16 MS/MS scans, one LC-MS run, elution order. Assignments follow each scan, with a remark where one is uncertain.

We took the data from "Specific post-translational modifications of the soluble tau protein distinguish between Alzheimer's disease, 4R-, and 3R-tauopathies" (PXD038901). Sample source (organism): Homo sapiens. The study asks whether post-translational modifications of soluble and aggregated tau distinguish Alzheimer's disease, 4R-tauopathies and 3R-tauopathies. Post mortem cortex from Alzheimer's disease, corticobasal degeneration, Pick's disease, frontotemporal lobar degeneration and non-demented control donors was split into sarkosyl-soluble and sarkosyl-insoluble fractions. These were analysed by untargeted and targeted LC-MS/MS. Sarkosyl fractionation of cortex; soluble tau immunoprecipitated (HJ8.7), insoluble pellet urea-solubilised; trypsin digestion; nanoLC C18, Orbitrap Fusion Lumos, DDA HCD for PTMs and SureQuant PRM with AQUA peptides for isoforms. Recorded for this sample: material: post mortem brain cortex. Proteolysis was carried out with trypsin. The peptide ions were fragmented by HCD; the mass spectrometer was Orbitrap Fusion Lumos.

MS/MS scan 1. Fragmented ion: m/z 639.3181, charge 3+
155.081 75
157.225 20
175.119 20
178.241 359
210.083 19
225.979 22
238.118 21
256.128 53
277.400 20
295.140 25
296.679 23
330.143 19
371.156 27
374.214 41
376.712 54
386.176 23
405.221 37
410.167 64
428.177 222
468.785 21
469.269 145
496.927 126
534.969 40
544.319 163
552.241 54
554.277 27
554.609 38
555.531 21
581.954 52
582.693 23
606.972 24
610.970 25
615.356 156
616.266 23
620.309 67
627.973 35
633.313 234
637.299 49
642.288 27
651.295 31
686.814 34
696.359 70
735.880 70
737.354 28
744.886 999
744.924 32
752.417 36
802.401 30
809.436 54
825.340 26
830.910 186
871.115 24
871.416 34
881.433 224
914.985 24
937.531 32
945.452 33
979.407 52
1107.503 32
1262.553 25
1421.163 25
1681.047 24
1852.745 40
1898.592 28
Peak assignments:
| m/z | ion |
|---|---|
| 175.119 | y1 +R |
| 374.214 | y4 +AGA |
| 544.319 | y6 +GL |
| 615.356 | y7 +A |
| 752.417 | y8 +H |
| 376.712 | y8^2+ |
| 809.436 | y9 +G |
| 405.221 | y9^2+ |
| 937.531 | y10 +K |
| 469.269 | y10^2+ |
| 696.359 | y15^2+ |
| 744.886 | y16^2+ +P |
| 802.401 | y17^2+ +D |
| 830.910 | y18^2+ +G |
| 554.277 | y18^3+ |
| 881.433 | y19^2+ +T |
| 620.309 | y20^3+ +P |
| 155.081 | b2 +GP |
| 256.128 | b3 +T |
| 428.177 | b5 +GD |
| 979.407 | b11 |
| 1107.503 | b12 +K |
| 651.295 | b14^2+ +GH |
| 686.814 | b15^2+ +A |
| 871.416 | b20^2+ |
| 735.880 | y16-18^2+ |
| 238.118 | b3-18 |
| 295.140 | b4-18 |
| 410.167 | b5-18 |
| 642.288 | b14-18^2+ |
| 633.313 | p-18^3+ |
| 371.156 | internal PTGD |
| 552.241 | internal PGKN[-17.0265]GD |
| 554.609 | y18^3+ iso1 |
Likeliest peptide: GPTGDPGKN[-17.0265]GDKGHAGLAGAR [moderate, 70%]
Measured neutral mass: 1914.932 Da

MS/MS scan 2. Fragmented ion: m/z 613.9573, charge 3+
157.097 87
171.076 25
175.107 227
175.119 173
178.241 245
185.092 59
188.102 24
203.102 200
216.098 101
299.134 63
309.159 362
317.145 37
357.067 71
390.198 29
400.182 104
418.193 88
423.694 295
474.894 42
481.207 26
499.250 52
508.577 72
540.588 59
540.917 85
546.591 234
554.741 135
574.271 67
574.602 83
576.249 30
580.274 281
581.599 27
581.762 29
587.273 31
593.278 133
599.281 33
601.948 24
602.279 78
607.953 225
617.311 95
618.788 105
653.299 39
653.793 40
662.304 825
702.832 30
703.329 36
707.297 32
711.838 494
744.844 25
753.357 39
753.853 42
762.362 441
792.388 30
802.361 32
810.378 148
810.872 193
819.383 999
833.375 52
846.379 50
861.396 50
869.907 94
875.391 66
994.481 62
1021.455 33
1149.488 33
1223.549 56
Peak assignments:
| m/z | ion |
|---|---|
| 175.119 | y1 +R |
| 617.311 | y5 |
| 309.159 | y5^2+ |
| 846.379 | y7 +NN[+0.9840] |
| 423.694 | y7^2+ |
| 481.207 | y8^2+ +D |
| 554.741 | y9^2+ +F |
| 618.788 | y10^2+ +K |
| 662.304 | y11^2+ +S |
| 711.838 | y12^2+ +V |
| 762.362 | y13^2+ +T |
| 508.577 | y13^3+ |
| 819.383 | y14^2+ +N |
| 546.591 | y14^3+ |
| 869.907 | y15^2+ +T |
| 580.274 | y15^3+ |
| 203.102 | b2 +TT |
| 317.145 | b3 +N |
| 418.193 | b4 +T |
| 994.481 | b9 |
| 1223.549 | b11 +NN[+0.9840] |
| 833.375 | b15^2+ |
| 653.299 | y11-18^2+ |
| 653.793 | y11-17^2+ |
| 702.832 | y12-18^2+ |
| 703.329 | y12-17^2+ |
| 753.357 | y13-18^2+ |
| 753.853 | y13-17^2+ |
| 810.378 | y14-18^2+ |
| 810.872 | y14-17^2+ |
| 861.396 | y15-17^2+ |
| 185.092 | b2-18 |
| 299.134 | b3-18 |
| 400.182 | b4-18 |
| 499.250 | b5-18 |
| 175.107 | a2 |
| 390.198 | a4 |
| 607.953 | p-18^3+ |
| 188.102 | internal TN-28 |
| 216.098 | internal TN |
Likeliest peptide: TTNTVSKFDNN[+0.9840]GNRDR [very high, 99%]
Elemental formula: C73H118N26O30; Explained intensity: 83%; Bonds covered: 11 of 15; Measured neutral mass: 1838.850 Da

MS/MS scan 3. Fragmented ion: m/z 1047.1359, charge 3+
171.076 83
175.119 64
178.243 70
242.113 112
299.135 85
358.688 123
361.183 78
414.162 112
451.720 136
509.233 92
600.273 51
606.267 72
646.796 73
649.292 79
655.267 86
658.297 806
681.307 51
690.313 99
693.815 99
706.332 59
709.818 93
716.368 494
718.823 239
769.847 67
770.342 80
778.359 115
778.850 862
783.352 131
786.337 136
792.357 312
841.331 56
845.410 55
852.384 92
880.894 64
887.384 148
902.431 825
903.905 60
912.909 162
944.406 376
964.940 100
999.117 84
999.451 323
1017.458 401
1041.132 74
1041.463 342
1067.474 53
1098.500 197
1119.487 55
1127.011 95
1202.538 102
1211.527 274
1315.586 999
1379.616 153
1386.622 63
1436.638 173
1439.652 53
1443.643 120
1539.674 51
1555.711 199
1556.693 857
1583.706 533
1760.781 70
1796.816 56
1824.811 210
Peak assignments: no assignments
Likeliest peptide: unassigned
Measured neutral mass: 3138.386 Da

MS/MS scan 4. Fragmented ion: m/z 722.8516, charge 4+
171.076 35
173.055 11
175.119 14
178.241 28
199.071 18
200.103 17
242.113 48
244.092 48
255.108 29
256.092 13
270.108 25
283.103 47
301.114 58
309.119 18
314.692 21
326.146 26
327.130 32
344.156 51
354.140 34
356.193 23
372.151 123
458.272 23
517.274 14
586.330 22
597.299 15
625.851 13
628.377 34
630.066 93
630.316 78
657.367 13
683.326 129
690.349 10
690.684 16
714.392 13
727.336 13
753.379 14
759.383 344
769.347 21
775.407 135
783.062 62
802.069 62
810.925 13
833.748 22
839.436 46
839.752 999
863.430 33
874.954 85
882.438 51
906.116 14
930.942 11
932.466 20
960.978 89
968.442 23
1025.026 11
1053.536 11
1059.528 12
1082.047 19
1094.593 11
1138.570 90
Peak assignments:
| m/z | ion |
|---|---|
| 175.119 | y1 +R |
| 458.272 | y4 +P[+15.9949]GL |
| 586.330 | y6 +GA |
| 657.367 | y7 +A |
| 1094.593 | y12 |
| 625.851 | y13^2+ +R |
| 775.407 | y16^2+ +P[+15.9949]GE |
| 517.274 | y16^3+ |
| 810.925 | y17^2+ +A |
| 839.436 | y18^2+ +G |
| 874.954 | y19^2+ +A |
| 932.466 | y20^2+ +D |
| 960.978 | y21^2+ +G |
| 1025.026 | y22^2+ +K |
| 1053.536 | y23^2+ +G |
| 1082.047 | y24^2+ +G |
| 1138.570 | y25^2+ +P[+15.9949] |
| 759.383 | y25^3+ |
| 783.062 | y26^3+ +A |
| 802.069 | y27^3+ +G |
| 839.752 | y28^3+ +P[+15.9949] |
| 863.430 | y29^3+ +A |
| 882.438 | y30^3+ +G |
| 906.116 | y31^3+ +A |
| 173.055 | b2 +GD |
| 244.092 | b3 +A |
| 301.114 | b4 +G |
| 372.151 | b5 +A |
| 968.442 | b12 |
| 283.103 | b4-18 |
| 354.140 | b5-18 |
| 344.156 | a5 |
| 171.076 | internal P[+15.9949]G |
| 200.103 | internal AGA |
| 242.113 | internal GAP[+15.9949] |
| 356.193 | internal P[+15.9949]GGK |
Likeliest peptide: GDAGAP[+15.9949]GAP[+15.9949]GGKGDAGAP[+15.9949]GERGPP[+15.9949]GLAGAP[+15.9949]GLR [moderate, 70%]
Measured neutral mass: 2887.377 Da

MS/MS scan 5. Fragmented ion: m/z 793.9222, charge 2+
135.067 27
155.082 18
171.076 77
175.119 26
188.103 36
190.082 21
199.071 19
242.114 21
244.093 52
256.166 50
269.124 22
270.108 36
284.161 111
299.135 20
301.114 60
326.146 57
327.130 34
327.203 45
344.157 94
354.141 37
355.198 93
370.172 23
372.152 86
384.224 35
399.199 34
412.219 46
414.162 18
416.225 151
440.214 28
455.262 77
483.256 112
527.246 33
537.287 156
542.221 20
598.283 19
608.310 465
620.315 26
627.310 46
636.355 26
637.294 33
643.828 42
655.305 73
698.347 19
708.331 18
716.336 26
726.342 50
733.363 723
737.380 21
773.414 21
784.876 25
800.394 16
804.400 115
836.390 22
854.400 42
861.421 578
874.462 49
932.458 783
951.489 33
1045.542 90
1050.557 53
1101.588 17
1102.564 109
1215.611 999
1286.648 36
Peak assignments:
| m/z | ion |
|---|---|
| 537.287 | y6 |
| 636.355 | y7 +V |
| 773.414 | y8 +H |
| 874.462 | y9 +T |
| 1101.588 | y11 +NI |
| 737.380 | y15^2+ |
| 951.489 | b9 |
| 1050.557 | b10 +V |
Likeliest peptide: IGSLDNITHVPGGGNK[+8.0142] [low, 60%]
Measured neutral mass: 1585.830 Da

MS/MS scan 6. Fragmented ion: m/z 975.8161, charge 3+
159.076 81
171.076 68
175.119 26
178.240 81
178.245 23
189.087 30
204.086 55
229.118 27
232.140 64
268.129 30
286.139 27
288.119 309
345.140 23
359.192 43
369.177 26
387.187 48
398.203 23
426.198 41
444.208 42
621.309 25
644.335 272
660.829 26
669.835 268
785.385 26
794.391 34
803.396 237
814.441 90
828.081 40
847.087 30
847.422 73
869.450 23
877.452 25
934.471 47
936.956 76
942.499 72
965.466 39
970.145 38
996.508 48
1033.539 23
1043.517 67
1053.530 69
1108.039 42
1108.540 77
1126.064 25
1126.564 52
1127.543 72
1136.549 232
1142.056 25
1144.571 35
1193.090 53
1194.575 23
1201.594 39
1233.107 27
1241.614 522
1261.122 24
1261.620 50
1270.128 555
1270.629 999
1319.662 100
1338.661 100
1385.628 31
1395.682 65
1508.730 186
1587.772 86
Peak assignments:
| m/z | ion |
|---|---|
| 175.119 | y1 +R |
| 232.140 | y2 +G |
| 644.335 | y6 |
| 814.441 | y8 +GL |
| 942.499 | y9 +Q |
| 1241.614 | y12 +P[+15.9949]GE |
| 621.309 | y12^2+ |
| 1338.661 | y13 +P |
| 669.835 | y13^2+ |
| 1395.682 | y14 +G |
| 1508.730 | y15 +P[+15.9949] |
| 803.396 | y16^2+ +P |
| 936.956 | y19^2+ +PP[+15.9949]G |
| 965.466 | y20^2+ +G |
| 1043.517 | y21^2+ +R |
| 1108.039 | y22^2+ +E |
| 1136.549 | y23^2+ +G |
| 1193.090 | y24^2+ +L |
| 1270.128 | y26^2+ +GP |
| 1319.662 | y27^2+ +V |
| 159.076 | b2 +TG |
| 288.119 | b3 +E |
| 387.187 | b4 +V |
| 444.208 | b5 +G |
| 996.508 | b10 |
| 1053.530 | b11 +G |
| 660.829 | b14^2+ +PP[+15.9949]G |
| 1587.772 | b17 +PP[+15.9949]G |
| 794.391 | b17^2+ |
| 1127.543 | y23-18^2+ |
| 1233.107 | y25-17^2+ |
| 1261.122 | y26-18^2+ |
| 1261.620 | y26-17^2+ |
| 369.177 | b4-18 |
| 426.198 | b5-18 |
| 785.385 | b17-18^2+ |
| 359.192 | a4 |
| 970.145 | p-17^3+ |
| 171.076 | internal P[+15.9949]G |
| 229.118 | internal EV |
| 268.129 | internal GPP[+15.9949] |
| 286.139 | internal GEV |
| 1108.540 | y22^2+ iso1 |
| 1270.629 | y26^2+ iso1 |
Likeliest peptide: TGEVGPLGERGPP[+15.9949]GPP[+15.9949]GPP[+15.9949]GEQGLP[+15.9949]GLEGR [moderate, 65%]
Measured neutral mass: 2924.426 Da

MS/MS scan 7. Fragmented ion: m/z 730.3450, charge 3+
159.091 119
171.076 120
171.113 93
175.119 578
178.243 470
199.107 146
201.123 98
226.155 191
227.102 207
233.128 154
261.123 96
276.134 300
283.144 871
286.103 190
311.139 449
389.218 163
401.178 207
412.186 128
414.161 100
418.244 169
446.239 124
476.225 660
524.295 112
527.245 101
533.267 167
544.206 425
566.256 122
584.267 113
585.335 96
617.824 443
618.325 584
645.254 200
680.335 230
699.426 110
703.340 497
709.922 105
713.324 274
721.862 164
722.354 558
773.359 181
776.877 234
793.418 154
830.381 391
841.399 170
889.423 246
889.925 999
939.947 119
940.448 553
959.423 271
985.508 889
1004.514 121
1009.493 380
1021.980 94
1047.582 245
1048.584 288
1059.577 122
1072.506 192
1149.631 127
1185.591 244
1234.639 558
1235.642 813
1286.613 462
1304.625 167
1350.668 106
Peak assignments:
| m/z | ion |
|---|---|
| 175.119 | y1 +R |
| 533.267 | y5 |
| 680.335 | y6 +F |
| 793.418 | y7 +L |
| 1009.493 | y9 +SE |
| 1234.639 | y11 +PK |
| 617.824 | y11^2+ |
| 889.423 | y16^2+ |
| 939.947 | y17^2+ +T |
| 311.139 | b2 +FY |
| 412.186 | b3 +T |
| 283.144 | a2 |
| 544.206 | internal PEMAD |
| 618.325 | y11^2+ iso1 |
| 1235.642 | y11 iso1 |
Likeliest peptide: FYTPEMADPKSELFGETAR [high, 90%]
Elemental formula: C98H145N23O32S; Explained intensity: 34%; Bonds covered: 8 of 18; Measured neutral mass: 2188.013 Da

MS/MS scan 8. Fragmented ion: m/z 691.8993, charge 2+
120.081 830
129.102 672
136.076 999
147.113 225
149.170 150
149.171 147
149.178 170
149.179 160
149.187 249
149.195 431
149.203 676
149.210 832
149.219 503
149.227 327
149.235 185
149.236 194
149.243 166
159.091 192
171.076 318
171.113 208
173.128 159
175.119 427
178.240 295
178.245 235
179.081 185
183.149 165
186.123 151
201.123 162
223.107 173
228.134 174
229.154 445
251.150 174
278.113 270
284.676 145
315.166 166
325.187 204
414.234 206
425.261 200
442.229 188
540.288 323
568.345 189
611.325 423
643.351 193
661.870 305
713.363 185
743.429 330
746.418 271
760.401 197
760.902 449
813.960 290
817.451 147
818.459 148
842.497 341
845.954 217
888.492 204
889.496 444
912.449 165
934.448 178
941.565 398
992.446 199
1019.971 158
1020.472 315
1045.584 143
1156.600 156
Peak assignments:
| m/z | ion |
|---|---|
| 229.154 | y2 +PL |
| 743.429 | y7 |
| 842.497 | y8 +V |
| 941.565 | y9 +V |
| 171.113 | b2 +LG |
| 228.134 | b3 +G |
| 442.229 | b5 +N[+0.9840]V |
| 414.234 | a5 |
Likeliest peptide: LGGN[+0.9840]VVVSLEGKPL [moderate, 70%]
Measured neutral mass: 1381.784 Da

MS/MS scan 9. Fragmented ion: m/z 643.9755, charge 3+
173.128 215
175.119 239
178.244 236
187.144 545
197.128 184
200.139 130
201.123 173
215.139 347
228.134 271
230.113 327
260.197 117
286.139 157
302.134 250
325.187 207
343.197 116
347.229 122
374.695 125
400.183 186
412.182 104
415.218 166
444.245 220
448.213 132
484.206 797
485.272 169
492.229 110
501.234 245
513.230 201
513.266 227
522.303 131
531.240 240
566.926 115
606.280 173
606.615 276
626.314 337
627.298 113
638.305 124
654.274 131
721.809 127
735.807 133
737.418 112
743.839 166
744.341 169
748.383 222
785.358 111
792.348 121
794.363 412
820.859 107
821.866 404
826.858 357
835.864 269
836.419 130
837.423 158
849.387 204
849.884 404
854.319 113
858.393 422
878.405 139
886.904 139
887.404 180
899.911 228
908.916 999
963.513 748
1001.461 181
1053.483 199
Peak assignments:
| m/z | ion |
|---|---|
| 260.197 | y2 +IK |
| 347.229 | y3 +S |
| 737.418 | y6 +NYL |
| 963.513 | y8 +PE |
| 743.839 | y13^2+ |
| 794.363 | y14^2+ +T |
| 858.393 | y15^2+ +Q |
| 908.916 | y16^2+ +T |
| 606.280 | y16^3+ |
| 215.139 | b2 +IT |
| 343.197 | b3 +Q |
| 444.245 | b4 +T |
| 785.358 | y14-18^2+ |
| 849.387 | y15-18^2+ |
| 849.884 | y15-17^2+ |
| 899.911 | y16-18^2+ |
| 197.128 | b2-18 |
| 325.187 | b3-18 |
| 187.144 | a2 |
| 638.305 | p-17^3+ |
| 286.139 | internal GLD |
| 606.615 | y16^3+ iso1 |
| 744.341 | y13^2+ iso1 |
Likeliest peptide: ITQTAEGLDPENYLSIK plus a calcium ion in place of two protons (+37.947 Da), site not determined [high, 90%]
Measured neutral mass: 1928.905 Da

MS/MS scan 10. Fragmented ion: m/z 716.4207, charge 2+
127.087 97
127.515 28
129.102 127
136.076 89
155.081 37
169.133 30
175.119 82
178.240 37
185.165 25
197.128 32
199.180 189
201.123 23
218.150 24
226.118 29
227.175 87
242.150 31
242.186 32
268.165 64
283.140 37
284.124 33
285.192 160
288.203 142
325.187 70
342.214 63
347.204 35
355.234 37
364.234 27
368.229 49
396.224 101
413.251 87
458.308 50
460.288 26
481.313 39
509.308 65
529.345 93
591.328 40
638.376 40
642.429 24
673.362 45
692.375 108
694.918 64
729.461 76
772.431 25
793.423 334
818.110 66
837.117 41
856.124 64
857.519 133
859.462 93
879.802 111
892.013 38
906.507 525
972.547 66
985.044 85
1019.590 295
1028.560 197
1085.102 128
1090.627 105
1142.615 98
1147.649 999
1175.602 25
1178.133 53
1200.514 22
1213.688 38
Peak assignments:
| m/z | ion |
|---|---|
| 175.119 | y1 +R |
| 347.204 | y3 +AT |
| 460.288 | y4 +L |
| 591.328 | y5 +M |
| 692.375 | y6 +T |
| 793.423 | y7 +T |
| 906.507 | y8 +L |
| 1019.590 | y9 +I |
| 1090.627 | y10 +A |
| 1147.649 | y11 +G |
| 638.376 | y12^2+ +K |
| 285.192 | b2 +[+43.0058]-LK |
| 342.214 | b3 +G |
| 413.251 | b4 +A |
| 972.547 | b9 |
| 268.165 | b2-17 |
| 325.187 | b3-17 |
| 396.224 | b4-17 |
| 509.308 | b5-17 |
| 129.102 | a1 |
| 199.180 | internal IL-28 |
| 227.175 | internal IL |
| 242.150 | internal GAI |
| 355.234 | internal GAIL |
Likeliest peptide: [+43.0058]-LKGAILTTMLATR [high, 85%]
Elemental formula: C62H114N18O18S; Explained intensity: 61%; Bonds covered: 11 of 12; Measured neutral mass: 1430.827 Da

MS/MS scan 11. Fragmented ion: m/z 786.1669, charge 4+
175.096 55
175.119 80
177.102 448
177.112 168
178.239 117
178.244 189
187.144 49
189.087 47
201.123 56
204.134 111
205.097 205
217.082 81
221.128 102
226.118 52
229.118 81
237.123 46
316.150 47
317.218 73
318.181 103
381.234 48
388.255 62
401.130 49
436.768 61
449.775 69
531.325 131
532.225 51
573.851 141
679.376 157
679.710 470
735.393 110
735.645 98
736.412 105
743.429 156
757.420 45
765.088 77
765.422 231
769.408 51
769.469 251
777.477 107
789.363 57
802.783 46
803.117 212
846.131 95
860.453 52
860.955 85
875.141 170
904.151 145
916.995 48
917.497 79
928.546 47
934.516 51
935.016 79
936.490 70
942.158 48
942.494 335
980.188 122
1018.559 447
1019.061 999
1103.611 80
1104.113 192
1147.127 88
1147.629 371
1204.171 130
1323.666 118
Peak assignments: no assignments
Likeliest peptide: none found
Measured neutral mass: 3140.638 Da

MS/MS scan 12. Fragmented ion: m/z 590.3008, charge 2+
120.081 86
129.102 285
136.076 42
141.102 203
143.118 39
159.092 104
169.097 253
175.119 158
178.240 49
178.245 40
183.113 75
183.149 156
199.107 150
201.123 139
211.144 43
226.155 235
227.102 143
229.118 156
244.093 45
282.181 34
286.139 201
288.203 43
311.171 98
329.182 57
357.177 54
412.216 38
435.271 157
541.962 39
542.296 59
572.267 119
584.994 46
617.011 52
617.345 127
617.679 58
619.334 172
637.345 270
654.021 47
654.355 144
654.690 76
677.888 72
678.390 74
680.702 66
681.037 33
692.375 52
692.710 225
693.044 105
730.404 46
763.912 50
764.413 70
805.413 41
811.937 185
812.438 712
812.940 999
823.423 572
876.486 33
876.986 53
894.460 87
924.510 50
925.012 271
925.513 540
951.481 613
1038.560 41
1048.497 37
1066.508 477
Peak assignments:
| m/z | ion |
|---|---|
| 175.119 | y1 +R |
| 288.203 | y2 +L |
| 435.271 | y3 +F |
| 637.345 | y4 +W[+15.9949] |
| 823.423 | y5 +W |
| 412.216 | y5^2+ |
| 894.460 | y6 +A |
| 951.481 | y7 +G |
| 1066.508 | y8 +D |
| 229.118 | b2 +LD |
| 286.139 | b3 +G |
| 357.177 | b4 +A |
| 619.334 | y4-18 |
| 1048.497 | y8-18 |
| 201.123 | a2 |
| 329.182 | a4 |
| 244.093 | internal DGA |
| 120.081 | immonium F |
| 159.092 | immonium W |
Likeliest peptide: LDGAWW[+15.9949]FLR [moderate, 75%]
Measured neutral mass: 1178.587 Da

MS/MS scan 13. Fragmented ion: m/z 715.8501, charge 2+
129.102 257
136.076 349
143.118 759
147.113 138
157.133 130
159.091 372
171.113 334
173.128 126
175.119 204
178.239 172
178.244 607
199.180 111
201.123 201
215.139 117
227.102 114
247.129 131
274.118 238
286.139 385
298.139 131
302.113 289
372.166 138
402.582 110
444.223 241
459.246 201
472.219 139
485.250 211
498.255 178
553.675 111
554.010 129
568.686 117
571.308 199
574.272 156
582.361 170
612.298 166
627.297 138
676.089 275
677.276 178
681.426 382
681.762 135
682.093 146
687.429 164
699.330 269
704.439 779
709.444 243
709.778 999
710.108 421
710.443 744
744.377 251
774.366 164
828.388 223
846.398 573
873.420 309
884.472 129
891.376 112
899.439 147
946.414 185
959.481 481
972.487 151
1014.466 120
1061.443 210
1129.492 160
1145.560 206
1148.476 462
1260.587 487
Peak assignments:
| m/z | ion |
|---|---|
| 247.129 | y2 +DL |
| 612.298 | y5 +HID |
| 699.330 | y6 +S |
| 846.398 | y7 +F |
| 959.481 | y8 +I |
| 1145.560 | y9 +W |
| 1260.587 | y10 +D |
| 171.113 | b2 +AV |
| 286.139 | b3 +D |
| 472.219 | b4 +W |
| 828.388 | y7-18 |
| 143.118 | a2 |
| 444.223 | a4 |
| 372.166 | internal FSH |
| 485.250 | internal IFSH |
| 159.091 | immonium W |
Likeliest peptide: AVDWIFSHIDDL [very high, 99%]
Elemental formula: C67H95N15O20; Explained intensity: 31%; Bonds covered: 7 of 11; Measured neutral mass: 1429.686 Da

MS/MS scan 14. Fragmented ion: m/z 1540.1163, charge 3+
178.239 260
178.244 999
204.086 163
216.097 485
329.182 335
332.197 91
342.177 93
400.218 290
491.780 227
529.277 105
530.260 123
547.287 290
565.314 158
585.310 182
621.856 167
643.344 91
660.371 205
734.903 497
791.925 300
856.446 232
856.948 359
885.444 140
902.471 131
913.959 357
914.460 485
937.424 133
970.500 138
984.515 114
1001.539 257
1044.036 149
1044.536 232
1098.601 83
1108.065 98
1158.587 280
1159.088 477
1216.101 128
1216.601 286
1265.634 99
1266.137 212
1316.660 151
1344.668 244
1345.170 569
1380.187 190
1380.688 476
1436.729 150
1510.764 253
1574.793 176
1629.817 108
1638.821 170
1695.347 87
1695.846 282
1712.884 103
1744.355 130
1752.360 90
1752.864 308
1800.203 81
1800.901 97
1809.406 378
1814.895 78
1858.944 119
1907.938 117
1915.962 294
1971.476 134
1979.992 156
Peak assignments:
| m/z | ion |
|---|---|
| 585.310 | y5 |
| 491.780 | y8^2+ +QLR |
| 565.314 | y9^2+ +F |
| 621.856 | y10^2+ +L |
| 734.903 | y12^2+ +PE |
| 791.925 | y13^2+ +N |
| 856.446 | y14^2+ +E |
| 913.959 | y15^2+ +D |
| 970.500 | y16^2+ +I |
| 1044.036 | y17^2+ +F |
| 1108.065 | y18^2+ +Q |
| 1158.587 | y19^2+ +T |
| 1216.101 | y20^2+ +D |
| 1265.634 | y21^2+ +V |
| 1344.668 | y23^2+ +GT |
| 1380.187 | y24^2+ +A |
| 1436.729 | y25^2+ +L |
| 1574.793 | y27^2+ +Q[+0.9840]F |
| 1638.821 | y28^2+ +Q |
| 1695.846 | y29^2+ +N |
| 1752.864 | y30^2+ +N |
| 1809.406 | y31^2+ +L |
| 1858.944 | y32^2+ +V |
| 1915.962 | y33^2+ +N |
| 1979.992 | y34^2+ +Q |
| 216.097 | b2 +TN |
| 329.182 | b3 +I |
| 400.218 | b4 +A |
| 547.287 | b5 +F |
| 660.371 | b6 +L |
| 902.471 | b8 +QN |
| 1001.539 | b9 +V |
| 1629.817 | y28-18^2+ |
| 1744.355 | y30-17^2+ |
| 1800.901 | y31-17^2+ |
| 1971.476 | y34-17^2+ |
| 529.277 | b5-18 |
| 530.260 | b5-17 |
| 643.344 | b6-17 |
| 885.444 | b8-17 |
| 984.515 | b9-17 |
| 332.197 | internal IAF |
| 342.177 | internal QNV |
| 856.948 | y14^2+ iso1 |
| 914.460 | y15^2+ iso1 |
| 1044.536 | y17^2+ iso1 |
| 1159.088 | y19^2+ iso1 |
| 1216.601 | y20^2+ iso1 |
| 1266.137 | y21^2+ iso1 |
| 1345.170 | y23^2+ iso1 |
| 1380.688 | y24^2+ iso1 |
Likeliest peptide: TNIAFLQNVLNNQQ[+0.9840]FLAGTVDTQFIDENPELFQLRPAQNR [low, 40%]; or TNIAFLQNVLNNQQFLAGTVDTQ[+0.9840]FIDENPELFQLRPAQNR [very low, 10%]; or TNIAFLQNVLN[+0.9840]NQQFLAGTVDTQFIDENPELFQLRPAQNR [very low, 10%]; or TNIAFLQNVLNNQ[+0.9840]QFLAGTVDTQFIDENPELFQLRPAQNR [very low, 5%]
The fragments leave the site open.
Measured neutral mass: 4617.327 Da

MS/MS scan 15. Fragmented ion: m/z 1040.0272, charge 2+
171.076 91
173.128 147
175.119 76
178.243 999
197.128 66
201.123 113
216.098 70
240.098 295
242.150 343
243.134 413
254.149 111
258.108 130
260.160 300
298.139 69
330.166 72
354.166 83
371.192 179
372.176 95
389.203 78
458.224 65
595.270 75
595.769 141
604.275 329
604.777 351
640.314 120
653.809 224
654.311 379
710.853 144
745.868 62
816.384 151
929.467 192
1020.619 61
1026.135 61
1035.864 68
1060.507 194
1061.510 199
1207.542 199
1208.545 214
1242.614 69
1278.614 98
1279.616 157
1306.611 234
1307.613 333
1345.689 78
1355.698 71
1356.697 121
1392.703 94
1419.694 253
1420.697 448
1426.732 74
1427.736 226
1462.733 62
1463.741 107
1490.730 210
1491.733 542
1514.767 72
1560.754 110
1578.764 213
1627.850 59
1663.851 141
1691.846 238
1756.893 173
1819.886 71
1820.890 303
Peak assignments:
| m/z | ion |
|---|---|
| 260.160 | y2 +QL |
| 389.203 | y3 +E |
| 1392.703 | y12 |
| 216.098 | b2 +NT |
| 816.384 | b7 |
| 929.467 | b8 +L |
| 1060.507 | b9 +M |
| 1207.542 | b10 +M[+15.9949] |
| 604.275 | b10^2+ |
| 1306.611 | b11 +V |
| 653.809 | b11^2+ |
| 1419.694 | b12 +L |
| 1490.730 | b13 +A |
| 745.868 | b13^2+ |
| 1819.886 | b16 +SLE |
| 242.150 | y2-18 |
| 243.134 | y2-17 |
| 371.192 | y3-18 |
| 372.176 | y3-17 |
| 298.139 | b3-17 |
| 595.270 | b10-18^2+ |
| 1242.614 | b11-64 |
| 1355.698 | b12-64 |
| 1426.732 | b13-64 |
| 1278.614 | a11 |
| 1462.733 | a13 |
| 330.166 | internal SLE |
| 458.224 | internal SLEQ |
| 604.777 | b10^2+ iso1 |
| 1061.510 | b9 iso1 |
| 1208.545 | b10 iso1 |
| 1307.613 | b11 iso1 |
| 1463.741 | a13 iso1 |
Likeliest peptide: NTVSREELMM[+15.9949]VLASLEQL [high, 95%]
Elemental formula: C87H151N23O31S2; Explained intensity: 48%; Bonds covered: 11 of 17; Measured neutral mass: 2078.040 Da

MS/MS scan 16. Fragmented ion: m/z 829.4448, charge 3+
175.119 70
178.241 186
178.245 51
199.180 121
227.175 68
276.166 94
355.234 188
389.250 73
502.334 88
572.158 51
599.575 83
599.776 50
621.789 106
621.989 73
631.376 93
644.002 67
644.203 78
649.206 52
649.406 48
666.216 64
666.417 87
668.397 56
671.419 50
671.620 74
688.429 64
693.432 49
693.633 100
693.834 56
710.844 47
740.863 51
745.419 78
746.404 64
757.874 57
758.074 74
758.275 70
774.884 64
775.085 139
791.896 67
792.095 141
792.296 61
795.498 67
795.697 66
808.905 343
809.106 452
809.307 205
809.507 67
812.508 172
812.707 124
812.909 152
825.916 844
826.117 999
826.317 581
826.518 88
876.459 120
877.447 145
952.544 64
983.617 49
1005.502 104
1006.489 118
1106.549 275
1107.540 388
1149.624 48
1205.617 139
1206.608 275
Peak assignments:
| m/z | ion |
|---|---|
| 175.119 | y1 +R |
| 276.166 | y2 +T |
| 389.250 | y3 +L |
| 502.334 | y4 +L |
| 631.376 | y5 +E |
| 746.404 | y6 +N[+0.9840] |
| 877.447 | y7 +M |
| 1006.489 | y8 +E |
| 1107.540 | y9 +T |
| 1206.608 | y10 +V |
| 227.175 | b2 +LI |
| 355.234 | b3 +Q |
| 668.397 | b6 +LAE |
| 952.544 | b9 +GNL |
| 1149.624 | b11-18 |
| 199.180 | a2 |
Likeliest peptide: LIQLAEGNLNTLVTEMN[+0.9840]ELLTR [high, 90%]
Elemental formula: C107H184N28O37S; Explained intensity: 22%; Bonds covered: 14 of 21; Measured neutral mass: 2485.313 Da